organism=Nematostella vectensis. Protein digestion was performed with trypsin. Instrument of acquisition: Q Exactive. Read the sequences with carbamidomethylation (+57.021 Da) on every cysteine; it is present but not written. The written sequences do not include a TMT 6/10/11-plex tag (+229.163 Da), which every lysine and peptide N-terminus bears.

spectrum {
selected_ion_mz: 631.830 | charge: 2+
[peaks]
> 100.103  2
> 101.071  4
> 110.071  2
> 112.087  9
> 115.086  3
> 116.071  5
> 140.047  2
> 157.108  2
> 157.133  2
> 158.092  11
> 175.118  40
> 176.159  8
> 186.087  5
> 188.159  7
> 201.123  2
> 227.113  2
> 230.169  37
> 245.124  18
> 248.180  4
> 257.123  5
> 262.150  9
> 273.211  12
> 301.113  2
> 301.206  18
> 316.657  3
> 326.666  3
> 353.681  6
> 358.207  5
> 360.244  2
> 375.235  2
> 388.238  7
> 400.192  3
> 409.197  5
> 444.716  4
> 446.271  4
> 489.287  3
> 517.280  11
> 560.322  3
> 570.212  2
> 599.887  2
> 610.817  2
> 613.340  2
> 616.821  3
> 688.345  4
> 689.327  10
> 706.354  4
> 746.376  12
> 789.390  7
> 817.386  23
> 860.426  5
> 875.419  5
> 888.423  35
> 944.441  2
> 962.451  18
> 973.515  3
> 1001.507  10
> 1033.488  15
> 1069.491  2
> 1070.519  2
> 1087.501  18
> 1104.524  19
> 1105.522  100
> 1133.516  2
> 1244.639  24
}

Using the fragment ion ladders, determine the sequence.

The precursor at m/z 631.830 with charge 2+ has a neutral mass of 1261.645 Da.

Start at 19.018 (water plus a proton) and follow the y series from the C-terminus:
y1 175.118: +156.100 = R
y2 262.150: +87.032 = S
y3 375.235: +113.085 = L/I
y4 446.271: +71.036 = A
y(n) 746.376: +300.105 = a gap, perhaps H + Y, or N + W
y(n) 875.419: +129.043 = E
y(n) 962.451: +87.032 = S
From the final y ion to the whole peptide (MH+): 300.20 = A with the terminal +229.16

b ladder, read from the N-terminal end, beginning with a proton (1.007):
b1 301.206: +300.199 = A with the terminal +229.16
b2 388.238: +87.032 = S
b3 517.280: +129.042 = E
b5 689.327: +172.047 = a gap, perhaps D + G
b6 817.386: +128.059 = Q
b7 888.423: +71.037 = A
b8 1001.507: +113.084 = L/I
Subtract the last b ion from the whole peptide (MH+, less water): 243.14 = a gap, perhaps R + S

What the steps support is ASE{172.047}QALSR; they leave the rest open. L stands for leucine or isoleucine, which have the same mass.

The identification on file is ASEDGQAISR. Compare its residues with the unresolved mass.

172.047 = DG (calculated 172.048)
The peptide's calculated mass is 1261.647 Da.

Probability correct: 99%
Peak annotations: 175.118: y1 | 262.150: y2 | 375.235: y3 | 446.271: y4 | 746.376: y7 | 875.419: y8 | 962.451: y9 | 301.206: b1 | 388.238: b2 | 517.280: b3 | 689.327: b5 | 817.386: b6 | 888.423: b7 | 1001.507: b8 | 157.108: y1-H2O | 158.092: y1-NH3 | 245.124: y2-NH3 | 358.207: y3-NH3 | 613.340: y6-H2O | 944.441: y9-H2O | 1070.519: b9-H2O | 273.211: a1 | 360.244: a2 | 489.287: a3 | 789.390: a6 | 860.426: a7 | 973.515: a8 | 186.087: internal GQ | 201.123: internal IS | 257.123: internal GQA | 301.113: internal DGQ | 101.071: immonium Q | 112.087: immonium R-NH3 | 230.169: whole tag